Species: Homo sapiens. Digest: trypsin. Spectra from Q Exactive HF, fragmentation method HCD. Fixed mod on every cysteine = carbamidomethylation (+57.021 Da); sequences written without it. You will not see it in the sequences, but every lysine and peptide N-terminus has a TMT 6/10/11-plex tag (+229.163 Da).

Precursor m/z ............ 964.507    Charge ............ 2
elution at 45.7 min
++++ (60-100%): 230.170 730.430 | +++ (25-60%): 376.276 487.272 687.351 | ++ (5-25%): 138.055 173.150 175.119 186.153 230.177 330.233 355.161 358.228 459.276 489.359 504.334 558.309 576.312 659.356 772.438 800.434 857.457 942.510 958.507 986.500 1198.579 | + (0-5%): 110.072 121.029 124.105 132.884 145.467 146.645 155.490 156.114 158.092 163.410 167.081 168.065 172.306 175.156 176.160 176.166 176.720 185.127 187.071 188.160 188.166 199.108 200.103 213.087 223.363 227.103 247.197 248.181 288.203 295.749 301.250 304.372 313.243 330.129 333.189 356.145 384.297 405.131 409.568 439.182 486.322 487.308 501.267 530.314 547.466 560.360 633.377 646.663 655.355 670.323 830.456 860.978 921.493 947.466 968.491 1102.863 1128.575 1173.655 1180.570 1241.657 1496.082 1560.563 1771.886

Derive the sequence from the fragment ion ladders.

Precursor m/z = 964.507, charge = 2+, neutral mass = 1926.999 Da.

y series, reading in from the C-terminus, initial value water plus a proton (19.018):
y1 376.276: +357.258 = K(+229.16)
y2 504.334: +128.058 = Q
y3 633.377: +129.043 = E
y4 730.430: +97.053 = P
y6 942.510: +212.080 = a gap that fits D + P (order open)
y(n) 1128.575: +186.065 = a gap that fits W, or A + D, or E + G (order open)
y(n) 1241.657: +113.082 = L/I
Remaining mass between the last y ion and MH+: 686.35 = a gap, not read here

We read the b series from the N-terminus, starting from a proton (1.007):
b1 358.228: +357.221 = Q with the terminal +229.16
b2 487.272: +129.044 = E
b3 558.309: +71.037 = A
b4 687.351: +129.042 = E
b5 800.434: +113.083 = L/I
b6 857.457: +57.023 = G
b7 986.500: +129.043 = E
b9 1198.579: +212.079 = a gap that fits D + P (order open)

What the steps support is QEAELGE<gap 212.079>PEQK; they leave the rest open. Each L may be isoleucine.

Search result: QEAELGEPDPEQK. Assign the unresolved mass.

PD accounts for the 212.079 gap (calc. 212.080).
Whole peptide: calculated 1926.994 Da, measured 1926.999.

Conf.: confident, 99%
Peaks accounted for: 187.071 [GE internal], 199.108 [EP-CO internal], 213.087 [PD internal], 227.103 [EP internal], 230.170 [intact tag], 330.129 [EAE internal], 330.233 [a1], 355.161 [PEQ internal], 358.228 [b1], 376.276 [y1], 439.182 [EPDP internal], 459.276 [a2], 486.322 [y2-H2O], 487.272 [b2], 487.308 [y2-NH3], 504.334 [y2], 530.314 [a3], 558.309 [b3], 633.377 [y3], 659.356 [a4], 670.323 [b4-NH3], 687.351 [b4], 730.430 [y4], 772.438 [a5], 800.434 [b5], 857.457 [b6], 942.510 [y6], 958.507 [a7], 968.491 [b7-H2O], 986.500 [b7], 1128.575 [y8], 1180.570 [b9-H2O], 1198.579 [b9], 1241.657 [y9]